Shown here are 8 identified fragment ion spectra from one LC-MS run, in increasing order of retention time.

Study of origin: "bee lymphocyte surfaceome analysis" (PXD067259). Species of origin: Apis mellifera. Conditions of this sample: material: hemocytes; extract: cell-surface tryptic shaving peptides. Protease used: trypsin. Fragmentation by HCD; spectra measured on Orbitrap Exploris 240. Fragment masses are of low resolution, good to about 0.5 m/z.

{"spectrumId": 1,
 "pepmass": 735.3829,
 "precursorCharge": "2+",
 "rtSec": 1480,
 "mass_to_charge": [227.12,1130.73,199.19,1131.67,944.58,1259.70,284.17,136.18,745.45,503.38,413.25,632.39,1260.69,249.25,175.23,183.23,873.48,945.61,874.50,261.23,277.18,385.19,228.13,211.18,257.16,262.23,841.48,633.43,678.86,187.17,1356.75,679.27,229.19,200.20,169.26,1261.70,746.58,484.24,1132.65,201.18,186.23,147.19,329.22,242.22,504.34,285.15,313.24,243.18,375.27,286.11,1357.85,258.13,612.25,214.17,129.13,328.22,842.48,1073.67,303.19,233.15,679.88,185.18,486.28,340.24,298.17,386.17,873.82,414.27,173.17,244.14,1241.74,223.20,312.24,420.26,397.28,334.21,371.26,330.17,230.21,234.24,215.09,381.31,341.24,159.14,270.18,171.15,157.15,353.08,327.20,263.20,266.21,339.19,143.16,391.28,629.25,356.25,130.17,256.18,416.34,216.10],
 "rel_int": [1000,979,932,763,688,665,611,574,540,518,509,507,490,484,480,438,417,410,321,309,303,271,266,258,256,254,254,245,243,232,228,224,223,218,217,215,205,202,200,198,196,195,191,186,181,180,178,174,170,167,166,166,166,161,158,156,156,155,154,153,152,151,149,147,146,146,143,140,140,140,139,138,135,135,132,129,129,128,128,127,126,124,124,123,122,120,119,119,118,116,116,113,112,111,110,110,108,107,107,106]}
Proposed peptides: {"IPEGEAQLESLQR": "99%"}
Modified residues: none; Theoretical neutral mass: 1468.7522 Da; Mass error: -0.6 ppm; From protein: Uncharacterized protein LOC551356 isoform X1 (LOC551356, A0A7M7MXR6); Organism: Apis mellifera
Annotation: 175.23 is y1; 303.19 is y2; 416.34 is y3; 503.38 is y4; 632.39 is y5; 745.45 is y6; 873.48 is y7; 944.58 is y8; 1073.67 is y9; 1130.73 is y10; 1259.70 is y11; 1356.75 is y12; 678.86 is y12²⁺; 211.18 is b2; 340.24 is b3; 397.28 is b4; 157.15 is y1-H2O; 486.28 is y4-NH3; 183.23 is a2; 312.24 is a3; 504.34 is y4 13C; 633.43 is y5 13C; 746.58 is y6 13C; 945.61 is y8 13C; 1131.67 is y10 13C; 1260.69 is y11 13C; 1357.85 is y12 13C

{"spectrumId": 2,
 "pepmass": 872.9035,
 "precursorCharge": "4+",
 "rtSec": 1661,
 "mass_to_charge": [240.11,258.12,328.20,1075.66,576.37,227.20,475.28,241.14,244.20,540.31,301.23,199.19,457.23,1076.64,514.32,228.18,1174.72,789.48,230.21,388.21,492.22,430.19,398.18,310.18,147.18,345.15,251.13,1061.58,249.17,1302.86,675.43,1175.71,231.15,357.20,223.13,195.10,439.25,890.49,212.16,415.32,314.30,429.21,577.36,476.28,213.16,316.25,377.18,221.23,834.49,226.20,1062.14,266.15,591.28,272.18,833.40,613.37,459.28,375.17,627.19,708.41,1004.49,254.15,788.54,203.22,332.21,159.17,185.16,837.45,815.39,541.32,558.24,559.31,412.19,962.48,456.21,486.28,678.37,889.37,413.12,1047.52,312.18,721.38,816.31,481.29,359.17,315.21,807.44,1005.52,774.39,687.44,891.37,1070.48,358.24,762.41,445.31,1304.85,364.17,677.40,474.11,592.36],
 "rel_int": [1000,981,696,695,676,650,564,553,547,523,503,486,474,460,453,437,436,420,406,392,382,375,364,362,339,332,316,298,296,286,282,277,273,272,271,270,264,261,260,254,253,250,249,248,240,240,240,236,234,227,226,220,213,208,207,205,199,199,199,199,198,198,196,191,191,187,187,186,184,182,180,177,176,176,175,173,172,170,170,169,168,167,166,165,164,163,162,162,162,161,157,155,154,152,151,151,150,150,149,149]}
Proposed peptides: {"EQPETETFTTSVQESEPEHQVANTNVTSSGPK": "99%"}
Modified residues: none; Theoretical neutral mass: 3487.5863 Da; Mass error: -0.4 ppm; From protein: Ras GTPase-activating protein-binding protein 2 (551602, A0A7M7R9S3); Organism: Apis mellifera
Annotation: 147.18 is y1; 244.20 is y2; 301.23 is y3; 388.21 is y4; 475.28 is y5; 576.37 is y6; 675.43 is y7; 789.48 is y8; 890.49 is y9; 1004.49 is y10; 1075.66 is y11; 1174.72 is y12; 1302.86 is y13; 833.40 is y16²⁺; 258.12 is b2; 815.39 is b7; 962.48 is b8; 226.20 is y2-H2O; 227.20 is y2-NH3; 240.11 is b2-H2O; 230.21 is a2; 456.21 is a4; 476.28 is y5 13C; 577.36 is y6 13C; 891.37 is y9 13C; 1076.64 is y11 13C; 1175.71 is y12 13C

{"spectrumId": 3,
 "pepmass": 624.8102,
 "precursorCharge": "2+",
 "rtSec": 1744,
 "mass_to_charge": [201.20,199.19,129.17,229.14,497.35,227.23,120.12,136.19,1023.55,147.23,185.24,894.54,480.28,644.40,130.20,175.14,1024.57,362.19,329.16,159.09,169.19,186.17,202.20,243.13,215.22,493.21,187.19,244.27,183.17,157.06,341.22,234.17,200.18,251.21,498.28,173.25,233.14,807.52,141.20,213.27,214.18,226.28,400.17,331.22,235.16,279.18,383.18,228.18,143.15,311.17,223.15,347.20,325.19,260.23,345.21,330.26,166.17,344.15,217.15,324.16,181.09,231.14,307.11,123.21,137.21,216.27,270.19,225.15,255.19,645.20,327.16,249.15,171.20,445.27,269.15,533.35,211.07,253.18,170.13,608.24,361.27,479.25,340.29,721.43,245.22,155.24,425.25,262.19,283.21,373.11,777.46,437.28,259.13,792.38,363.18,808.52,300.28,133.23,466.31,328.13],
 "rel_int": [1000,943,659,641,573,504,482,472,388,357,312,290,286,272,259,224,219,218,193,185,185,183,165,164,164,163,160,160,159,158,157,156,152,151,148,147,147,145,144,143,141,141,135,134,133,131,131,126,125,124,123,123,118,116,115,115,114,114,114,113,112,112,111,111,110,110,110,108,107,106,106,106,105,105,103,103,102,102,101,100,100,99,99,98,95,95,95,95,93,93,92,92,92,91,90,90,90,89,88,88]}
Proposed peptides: {"DLVEAIDMQSK": "99%"}
Modified residues: none; Theoretical neutral mass: 1247.6068 Da; Mass error: -0.7 ppm; From protein: Nucleolar protein 6 (LOC551689, A0A7M7IXZ8); Organism: Apis mellifera
Annotation: 147.23 is y1; 234.17 is y2; 362.19 is y3; 493.21 is y4; 608.24 is y5; 721.43 is y6; 792.38 is y7; 229.14 is b2; 129.17 is y1-H2O; 211.07 is b2-H2O; 201.20 is a2; 300.28 is a3

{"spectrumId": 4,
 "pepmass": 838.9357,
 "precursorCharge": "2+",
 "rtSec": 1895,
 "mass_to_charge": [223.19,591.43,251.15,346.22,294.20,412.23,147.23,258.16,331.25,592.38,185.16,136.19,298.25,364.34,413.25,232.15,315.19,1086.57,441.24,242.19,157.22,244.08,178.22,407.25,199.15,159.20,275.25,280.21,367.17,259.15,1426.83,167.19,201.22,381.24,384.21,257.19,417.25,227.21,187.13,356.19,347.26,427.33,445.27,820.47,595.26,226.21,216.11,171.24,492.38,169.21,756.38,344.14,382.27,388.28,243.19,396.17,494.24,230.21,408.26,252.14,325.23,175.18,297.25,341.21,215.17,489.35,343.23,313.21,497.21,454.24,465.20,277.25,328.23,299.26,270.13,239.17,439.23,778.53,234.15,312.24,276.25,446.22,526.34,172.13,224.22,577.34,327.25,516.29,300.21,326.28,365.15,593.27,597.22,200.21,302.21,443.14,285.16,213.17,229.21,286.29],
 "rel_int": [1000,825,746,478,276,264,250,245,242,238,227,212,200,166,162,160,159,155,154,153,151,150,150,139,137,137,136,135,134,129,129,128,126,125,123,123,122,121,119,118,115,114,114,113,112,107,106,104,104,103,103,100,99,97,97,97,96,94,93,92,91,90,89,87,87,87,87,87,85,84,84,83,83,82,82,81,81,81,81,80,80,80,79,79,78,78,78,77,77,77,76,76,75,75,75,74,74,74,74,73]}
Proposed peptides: {"HILQTYTGGDPSLFK": "99%"}
Modified residues: none; Theoretical neutral mass: 1675.8570 Da; Mass error: -0.1 ppm; From protein: Peroxisomal multifunctional enzyme type 2 (LOC409986, A0A7M7H4U4); Organism: Apis mellifera
Annotation: 147.23 is y1; 294.20 is y2; 407.25 is y3; 494.24 is y4; 591.43 is y5; 820.47 is y8; 1426.83 is y13; 251.15 is b2; 364.34 is b3; 492.38 is b4; 756.38 is b6; 1086.57 is b10; 346.22 is b3-H2O; 223.19 is a2; 136.19 is immonium Y; 592.38 is y5 13C

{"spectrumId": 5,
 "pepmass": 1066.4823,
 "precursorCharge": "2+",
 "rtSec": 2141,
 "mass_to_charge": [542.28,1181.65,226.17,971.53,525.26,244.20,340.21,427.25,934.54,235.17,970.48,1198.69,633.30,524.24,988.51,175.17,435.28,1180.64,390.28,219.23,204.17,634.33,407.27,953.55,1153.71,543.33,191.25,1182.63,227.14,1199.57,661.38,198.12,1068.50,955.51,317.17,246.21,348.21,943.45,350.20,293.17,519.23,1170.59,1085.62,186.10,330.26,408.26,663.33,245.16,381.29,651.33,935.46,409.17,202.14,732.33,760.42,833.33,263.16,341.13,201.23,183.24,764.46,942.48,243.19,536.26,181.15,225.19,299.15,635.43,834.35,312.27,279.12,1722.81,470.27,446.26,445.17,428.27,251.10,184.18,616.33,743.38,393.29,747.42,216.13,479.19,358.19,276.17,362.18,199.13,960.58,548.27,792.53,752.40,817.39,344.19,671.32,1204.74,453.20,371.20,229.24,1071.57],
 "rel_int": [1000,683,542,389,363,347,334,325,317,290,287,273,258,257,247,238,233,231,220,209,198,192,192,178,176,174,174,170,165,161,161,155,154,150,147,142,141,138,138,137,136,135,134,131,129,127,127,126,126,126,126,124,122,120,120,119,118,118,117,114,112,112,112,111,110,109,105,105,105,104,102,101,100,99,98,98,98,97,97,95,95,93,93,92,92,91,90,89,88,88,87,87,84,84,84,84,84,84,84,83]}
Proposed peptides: {"QDYEDISHPIPQNSDFAGV": "99%"}
Modified residues: none; Theoretical neutral mass: 2130.9494 Da; Mass error: +0.3 ppm; From protein: Uncharacterized protein LOC113218579 (LOC113218579, A0A7M7MU13); Organism: Apis mellifera
Annotation: 175.17 is y2; 246.21 is y3; 393.29 is y4; 934.54 is y9; 244.20 is b2; 407.27 is b3; 536.26 is b4; 651.33 is b5; 764.46 is b6; 988.51 is b8; 1085.62 is b9; 1198.69 is b10; 226.17 is b2-H2O; 390.28 is b3-NH3; 519.23 is b4-NH3; 633.30 is b5-H2O; 747.42 is b6-NH3; 833.33 is b7-H2O; 970.48 is b8-H2O; 971.53 is b8-NH3; 1068.50 is b9-NH3; 1180.64 is b10-H2O; 1181.65 is b10-NH3; 1722.81 is b15-NH3; 216.13 is a2; 960.58 is a8; 1170.59 is a10; 935.46 is y9 13C; 1182.63 is b10-NH3 13C; 1199.57 is b10 13C

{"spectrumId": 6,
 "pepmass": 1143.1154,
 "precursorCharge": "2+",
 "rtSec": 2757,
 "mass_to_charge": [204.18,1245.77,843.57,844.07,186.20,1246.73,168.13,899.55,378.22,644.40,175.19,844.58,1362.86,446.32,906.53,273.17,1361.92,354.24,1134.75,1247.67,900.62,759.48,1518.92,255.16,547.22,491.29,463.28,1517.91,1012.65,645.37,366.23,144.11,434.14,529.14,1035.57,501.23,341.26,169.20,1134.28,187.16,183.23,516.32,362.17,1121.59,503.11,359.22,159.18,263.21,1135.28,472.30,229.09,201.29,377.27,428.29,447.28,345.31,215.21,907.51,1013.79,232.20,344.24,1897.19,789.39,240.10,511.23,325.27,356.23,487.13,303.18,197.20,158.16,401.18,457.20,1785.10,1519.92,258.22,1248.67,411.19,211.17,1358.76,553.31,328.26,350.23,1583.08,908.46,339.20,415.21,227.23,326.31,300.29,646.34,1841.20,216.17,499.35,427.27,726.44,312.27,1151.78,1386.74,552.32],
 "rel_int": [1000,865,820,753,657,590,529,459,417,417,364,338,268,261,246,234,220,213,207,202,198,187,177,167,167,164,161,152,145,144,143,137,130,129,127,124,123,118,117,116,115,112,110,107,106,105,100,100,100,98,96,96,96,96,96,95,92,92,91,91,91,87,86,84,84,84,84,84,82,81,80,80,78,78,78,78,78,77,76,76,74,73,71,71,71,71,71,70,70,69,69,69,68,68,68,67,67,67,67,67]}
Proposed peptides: {"GQSVLDSGYPIRIPVGAETLGR": "99%"}
Modified residues: none; Theoretical neutral mass: 2284.2175 Da; Mass error: -0.6 ppm; From protein: ATP synthase subunit beta (551766, A0A7M7GTH2); Organism: Apis mellifera
Annotation: 175.19 is y1; 232.20 is y2; 345.31 is y3; 446.32 is y4; 899.55 is y9; 1012.65 is y10; 843.57 is y16²⁺; 186.20 is b2; 273.17 is b3; 907.51 is b9; 1386.74 is b13; 1583.08 is b15; 215.21 is y2-NH3; 328.26 is y3-NH3; 428.29 is y4-H2O; 1151.78 is y11-NH3; 1361.92 is y13-NH3; 168.13 is b2-H2O; 255.16 is b3-H2O; 354.24 is b4-H2O; 726.44 is b8-H2O; 344.24 is a4; 457.20 is a5; 1358.76 is a13; 1134.28 is parent-H2O²⁺; 447.28 is y4 13C; 900.62 is y9 13C; 1013.79 is y10 13C

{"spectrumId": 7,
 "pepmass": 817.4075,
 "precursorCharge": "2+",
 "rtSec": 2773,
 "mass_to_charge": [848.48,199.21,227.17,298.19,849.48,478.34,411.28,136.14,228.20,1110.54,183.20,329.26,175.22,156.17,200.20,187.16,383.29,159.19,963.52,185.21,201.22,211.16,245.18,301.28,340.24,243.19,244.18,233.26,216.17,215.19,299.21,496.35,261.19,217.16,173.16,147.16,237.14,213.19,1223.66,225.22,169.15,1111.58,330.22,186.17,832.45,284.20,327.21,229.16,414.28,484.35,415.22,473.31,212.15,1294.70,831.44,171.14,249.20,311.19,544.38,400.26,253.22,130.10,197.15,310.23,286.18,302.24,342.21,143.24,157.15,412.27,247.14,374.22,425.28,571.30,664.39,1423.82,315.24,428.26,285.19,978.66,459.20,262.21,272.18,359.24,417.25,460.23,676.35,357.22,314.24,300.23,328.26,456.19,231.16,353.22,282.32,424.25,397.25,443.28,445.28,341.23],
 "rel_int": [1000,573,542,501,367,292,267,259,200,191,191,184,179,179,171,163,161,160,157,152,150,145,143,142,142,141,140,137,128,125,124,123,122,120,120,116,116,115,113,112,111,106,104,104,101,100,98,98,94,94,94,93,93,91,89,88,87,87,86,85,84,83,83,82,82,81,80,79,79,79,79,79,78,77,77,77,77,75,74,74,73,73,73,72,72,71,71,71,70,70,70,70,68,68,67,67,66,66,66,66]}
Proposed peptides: {"IPEALFDPSMVQMR": "99%"}
Modified residues: none; Theoretical neutral mass: 1632.8004 Da; Mass error: +0.0 ppm; From protein: Actin-like protein 6B (LOC552824, A0A7M7R975); Organism: Apis mellifera
Annotation: 175.22 is y1; 664.39 is y5; 848.48 is y7; 963.52 is y8; 1110.54 is y9; 1223.66 is y10; 1294.70 is y11; 1423.82 is y12; 211.16 is b2; 340.24 is b3; 411.28 is b4; 417.25 is y3-NH3; 831.44 is y7-NH3; 183.20 is a2; 383.29 is a4; 496.35 is a5; 412.27 is b4 13C; 849.48 is y7 13C; 1111.58 is y9 13C

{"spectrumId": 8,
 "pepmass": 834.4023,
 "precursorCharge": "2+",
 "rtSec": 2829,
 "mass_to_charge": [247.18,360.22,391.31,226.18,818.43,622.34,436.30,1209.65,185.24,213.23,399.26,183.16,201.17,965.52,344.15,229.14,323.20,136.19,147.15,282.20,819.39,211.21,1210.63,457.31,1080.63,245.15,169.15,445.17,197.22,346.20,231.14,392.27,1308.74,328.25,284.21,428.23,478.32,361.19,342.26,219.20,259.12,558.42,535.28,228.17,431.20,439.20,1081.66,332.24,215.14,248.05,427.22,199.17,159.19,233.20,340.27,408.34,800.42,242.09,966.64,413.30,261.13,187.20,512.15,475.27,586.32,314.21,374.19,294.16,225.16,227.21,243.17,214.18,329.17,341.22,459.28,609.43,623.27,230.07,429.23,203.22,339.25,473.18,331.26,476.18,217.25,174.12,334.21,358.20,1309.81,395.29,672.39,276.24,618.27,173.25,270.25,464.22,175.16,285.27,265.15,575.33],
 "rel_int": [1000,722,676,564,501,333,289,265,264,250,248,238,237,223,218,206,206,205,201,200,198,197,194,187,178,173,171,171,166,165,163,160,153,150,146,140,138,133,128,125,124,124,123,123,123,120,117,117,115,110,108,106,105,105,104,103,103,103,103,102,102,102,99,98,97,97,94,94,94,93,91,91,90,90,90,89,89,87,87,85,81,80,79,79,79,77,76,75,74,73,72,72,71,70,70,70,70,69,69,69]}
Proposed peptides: {"MDLVEDFPVSGSPFK": "99%"}
Modified residues: none; Theoretical neutral mass: 1666.7913 Da; Mass error: -0.7 ppm; From protein: Titin (LOC724192, A0A7M7FXL2); Organism: Apis mellifera
Annotation: 147.15 is y1; 294.16 is y2; 391.31 is y3; 478.32 is y4; 535.28 is y5; 622.34 is y6; 818.43 is y8; 965.52 is y9; 1080.63 is y10; 1209.65 is y11; 1308.74 is y12; 247.18 is b2; 360.22 is b3; 459.28 is b4; 276.24 is y2-H2O; 229.14 is b2-H2O; 342.26 is b3-H2O; 219.20 is a2; 332.24 is a3; 431.20 is a4; 361.19 is b3 13C; 392.27 is y3 13C; 623.27 is y6 13C; 819.39 is y8 13C; 966.64 is y9 13C; 1081.66 is y10 13C; 1210.63 is y11 13C; 1309.81 is y12 13C